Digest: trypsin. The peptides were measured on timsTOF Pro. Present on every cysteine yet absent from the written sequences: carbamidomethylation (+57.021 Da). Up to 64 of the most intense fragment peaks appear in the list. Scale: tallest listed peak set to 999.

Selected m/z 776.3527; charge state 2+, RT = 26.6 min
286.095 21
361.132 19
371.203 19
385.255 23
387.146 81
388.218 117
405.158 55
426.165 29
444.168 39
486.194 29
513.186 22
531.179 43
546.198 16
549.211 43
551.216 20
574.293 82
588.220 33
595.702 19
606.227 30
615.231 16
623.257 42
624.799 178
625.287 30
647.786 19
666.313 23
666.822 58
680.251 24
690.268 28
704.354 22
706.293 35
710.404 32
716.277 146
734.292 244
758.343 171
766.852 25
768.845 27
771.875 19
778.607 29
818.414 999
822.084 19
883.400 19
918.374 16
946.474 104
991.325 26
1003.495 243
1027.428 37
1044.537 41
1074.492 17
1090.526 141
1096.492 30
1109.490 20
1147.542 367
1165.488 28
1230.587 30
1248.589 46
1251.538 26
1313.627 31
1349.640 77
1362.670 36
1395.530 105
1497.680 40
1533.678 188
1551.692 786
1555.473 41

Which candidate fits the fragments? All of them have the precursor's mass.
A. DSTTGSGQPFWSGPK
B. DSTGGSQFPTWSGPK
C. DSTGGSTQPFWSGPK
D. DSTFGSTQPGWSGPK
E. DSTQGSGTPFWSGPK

A, DSTTGSGQPFWSGPK. b and y ions with a match: 15 for A, 7 for B, 11 for C, 6 for D and 8 for E.

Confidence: 99%
Fragment matches: 818.414 [y7]; 1551.692 [prec]; 1147.542 [y11]; 734.292 [b8]; 1003.495 [y9]; 624.799 [y12^2]; 716.277 [b8-H2O]; 1090.526 [y10]; 388.218 [y4]; 946.474 [y8]; 574.293 [y5]; 387.146 [b4-H2O]; 1349.640 [y13]; 405.158 [b4]; 1248.589 [y12]; 549.211 [b6]; 444.168 [b5-H2O]; 706.293 [a8]; 588.220 [b7-H2O]; 1230.587 [y12-H2O]; 606.227 [b7]; 1251.538 [b12]; 666.313 [y13-H2O^2]